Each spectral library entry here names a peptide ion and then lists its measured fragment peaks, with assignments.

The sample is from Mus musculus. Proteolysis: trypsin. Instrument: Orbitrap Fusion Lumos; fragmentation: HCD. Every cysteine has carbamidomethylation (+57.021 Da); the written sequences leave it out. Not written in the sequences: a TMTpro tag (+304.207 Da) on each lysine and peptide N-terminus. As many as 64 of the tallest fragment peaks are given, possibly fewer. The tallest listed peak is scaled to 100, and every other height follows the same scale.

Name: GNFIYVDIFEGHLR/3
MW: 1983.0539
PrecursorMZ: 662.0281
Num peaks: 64
110.071 5 imm(H)
120.081 25 imm(F)
136.076 54 imm(Y)
141.102 2
169.097 2
169.133 2
175.119 11 y(1)
178.262 7
195.088 3 int. GH
201.123 5
215.102 2 int. VD
230.170 2
233.164 2
235.144 8 int. YV-28
263.139 3 int. YV
277.118 2 int. FE
288.203 4 y(2)
298.179 2
305.215 3 tag ion
308.172 3 int. GHL
312.177 2
323.225 3
324.130 2 int. EGH
362.236 4 b(1)
368.719 6
378.166 9 int. YVD
379.701 3 y(6)^2
408.235 3 y(3)-17
425.263 2 y(3)
440.283 2
448.286 3 a(2)
450.250 2
451.319 3
465.257 3 y(4)-17
471.198 2 int. FEGH
476.279 42 b(2)
482.284 25 y(4)
556.288 2
584.282 3
594.302 2 y(5)-17
595.353 22 a(3)
611.327 16 y(5)
619.417 2
622.340 3
623.347 100 b(3)
671.315 2
699.310 3
708.436 9 a(4)
735.433 2
736.432 65 b(4)
741.372 2 y(6)-17
758.395 35 y(6)
765.401 2
854.457 2 y(7)-17
866.453 2
871.480 24 y(7)
899.495 18 b(5)
937.491 2
969.481 3 y(8)-17
986.506 40 y(8)
1085.574 18 y(9)
1113.590 10 b(7)
1248.637 17 y(10)
1249.641 18 y(10) iso1
Match confidence: near certain